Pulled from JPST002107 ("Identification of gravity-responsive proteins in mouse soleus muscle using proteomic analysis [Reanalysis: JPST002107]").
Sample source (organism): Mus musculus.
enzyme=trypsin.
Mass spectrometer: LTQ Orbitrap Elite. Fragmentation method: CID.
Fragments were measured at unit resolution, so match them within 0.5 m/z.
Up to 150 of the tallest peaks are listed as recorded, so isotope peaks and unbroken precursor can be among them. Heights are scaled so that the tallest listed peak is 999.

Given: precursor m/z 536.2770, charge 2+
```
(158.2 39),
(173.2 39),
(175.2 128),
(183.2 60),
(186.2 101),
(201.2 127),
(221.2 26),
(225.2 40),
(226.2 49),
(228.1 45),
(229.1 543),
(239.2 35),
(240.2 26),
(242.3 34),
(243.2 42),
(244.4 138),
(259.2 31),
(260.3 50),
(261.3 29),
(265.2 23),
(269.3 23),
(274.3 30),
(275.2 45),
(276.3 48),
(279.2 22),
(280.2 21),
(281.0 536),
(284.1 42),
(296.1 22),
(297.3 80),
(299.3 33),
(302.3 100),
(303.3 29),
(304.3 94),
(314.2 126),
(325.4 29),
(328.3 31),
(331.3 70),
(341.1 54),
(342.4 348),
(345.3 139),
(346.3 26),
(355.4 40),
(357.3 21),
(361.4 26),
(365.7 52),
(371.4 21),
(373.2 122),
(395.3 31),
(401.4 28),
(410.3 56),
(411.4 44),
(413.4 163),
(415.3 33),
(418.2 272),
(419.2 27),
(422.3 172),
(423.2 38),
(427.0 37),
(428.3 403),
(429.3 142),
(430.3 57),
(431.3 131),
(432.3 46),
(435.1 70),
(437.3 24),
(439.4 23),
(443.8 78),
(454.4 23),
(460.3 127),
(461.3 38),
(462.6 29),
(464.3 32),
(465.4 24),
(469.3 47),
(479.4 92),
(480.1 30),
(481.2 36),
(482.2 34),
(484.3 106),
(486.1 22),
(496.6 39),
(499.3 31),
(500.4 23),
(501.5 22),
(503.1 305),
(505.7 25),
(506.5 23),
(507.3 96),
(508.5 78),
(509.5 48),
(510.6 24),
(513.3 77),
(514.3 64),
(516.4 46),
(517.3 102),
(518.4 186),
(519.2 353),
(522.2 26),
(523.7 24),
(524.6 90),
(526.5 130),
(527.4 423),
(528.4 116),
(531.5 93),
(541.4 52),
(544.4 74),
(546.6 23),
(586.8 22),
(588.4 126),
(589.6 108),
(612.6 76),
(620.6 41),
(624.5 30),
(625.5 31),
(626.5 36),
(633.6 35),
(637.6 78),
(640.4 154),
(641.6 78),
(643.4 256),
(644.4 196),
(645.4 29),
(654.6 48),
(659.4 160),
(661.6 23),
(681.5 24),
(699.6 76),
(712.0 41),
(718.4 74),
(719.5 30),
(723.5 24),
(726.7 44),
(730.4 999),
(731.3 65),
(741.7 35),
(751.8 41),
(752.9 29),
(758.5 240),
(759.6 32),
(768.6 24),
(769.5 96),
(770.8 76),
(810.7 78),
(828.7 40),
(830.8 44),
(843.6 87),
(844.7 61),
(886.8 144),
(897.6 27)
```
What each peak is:
mz,ion
244.4,y2 +PK
373.2,y3 +E
460.3,y4 +S
531.5,y5 +A
588.4,y6 +G
659.4,y7 +A
730.4,y8 +A
479.4,y10++ +IN
342.4,b3 +(+43.01)-AIN
413.4,b4 +A
484.3,b5 +A
541.4,b6 +G
612.6,b7 +A
699.6,b8 +S
325.4,b3-NH3
395.3,b4-H2O
314.2,a3
527.4,precursor-H2O++
461.3,y4 isotope
731.3,y8 isotope
Suggested sequence: (+43.01)-AINAAGASEPK (90%)
Modifications: carbamylation on the N-terminus
Chemical formula: C44H74N14O17
Precursor error: +3.6 ppm
Intensity explained: 26%
Bond coverage: 8 of 10
From protein: Myosin-binding protein C, slow-type (Mybpc1, A0A571BEN1)
Taxon: Mus musculus
Precursor neutral mass: 1070.539 Da